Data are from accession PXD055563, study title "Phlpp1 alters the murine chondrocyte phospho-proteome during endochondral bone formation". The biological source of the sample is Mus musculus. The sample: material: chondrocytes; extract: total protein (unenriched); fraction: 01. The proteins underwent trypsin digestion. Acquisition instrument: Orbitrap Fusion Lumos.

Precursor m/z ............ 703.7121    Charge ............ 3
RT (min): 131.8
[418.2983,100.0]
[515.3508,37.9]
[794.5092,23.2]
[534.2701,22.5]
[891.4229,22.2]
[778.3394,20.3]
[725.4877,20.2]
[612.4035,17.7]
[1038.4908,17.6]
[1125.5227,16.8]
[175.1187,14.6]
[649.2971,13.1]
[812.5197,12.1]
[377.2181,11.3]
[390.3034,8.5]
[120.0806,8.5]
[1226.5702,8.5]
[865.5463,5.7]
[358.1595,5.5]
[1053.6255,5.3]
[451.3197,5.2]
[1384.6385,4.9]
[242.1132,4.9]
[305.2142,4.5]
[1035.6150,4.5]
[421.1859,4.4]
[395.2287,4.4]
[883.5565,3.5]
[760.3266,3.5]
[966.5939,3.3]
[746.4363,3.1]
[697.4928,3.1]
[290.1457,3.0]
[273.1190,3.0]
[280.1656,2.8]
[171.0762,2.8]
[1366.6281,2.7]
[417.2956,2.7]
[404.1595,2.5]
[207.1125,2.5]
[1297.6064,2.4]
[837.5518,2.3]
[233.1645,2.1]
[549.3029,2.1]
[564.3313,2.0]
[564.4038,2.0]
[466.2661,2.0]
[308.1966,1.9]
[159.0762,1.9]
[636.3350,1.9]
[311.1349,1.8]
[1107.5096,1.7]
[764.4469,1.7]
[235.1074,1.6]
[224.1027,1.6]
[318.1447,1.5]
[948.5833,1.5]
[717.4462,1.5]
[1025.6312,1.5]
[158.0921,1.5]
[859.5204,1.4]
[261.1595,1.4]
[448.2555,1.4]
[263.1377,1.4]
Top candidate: [TMTpro]-LPPLSATSFLEDLMDR
Confidence: very strong, 99%
PTMs: a TMTpro tag on the N-terminus | Theoretical neutral mass: 2108.1148 Da | Precursor mass error: -0.2 ppm | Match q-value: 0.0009 | Organism: Mus musculus | Precursor neutral mass: 2108.114 Da
Explained peaks:
y1 175.1187
y2 290.1457
y3 421.1859
y4 534.2701
y5 649.2971
y6 778.3394
y7 891.4229
y8 1038.4908
y9 1125.5227
y10 1226.5702
y11 1297.6064
y12 1384.6385
b1 418.2983
b2 515.3508
b3 612.4035
b4 725.4877
b5 812.5197
b6 883.5565
y1-NH3 158.0921
y2-NH3 273.1190
y3-NH3 404.1595
y6-H2O 760.3266
y9-H2O 1107.5096
y12-H2O 1366.6281
b5-H2O 794.5092
b6-H2O 865.5463
b7-H2O 966.5939
b8-H2O 1053.6255
a1 390.3034
a4 697.4928
SA internal 159.0762
SF-CO internal 207.1125
FL-CO internal 233.1645
SF internal 235.1074
FL internal 261.1595
PPL internal 308.1966
LED internal 358.1595
PPLS internal 395.2287
PPLSA internal 466.2661
immonium F 120.0806
intact tag 305.2142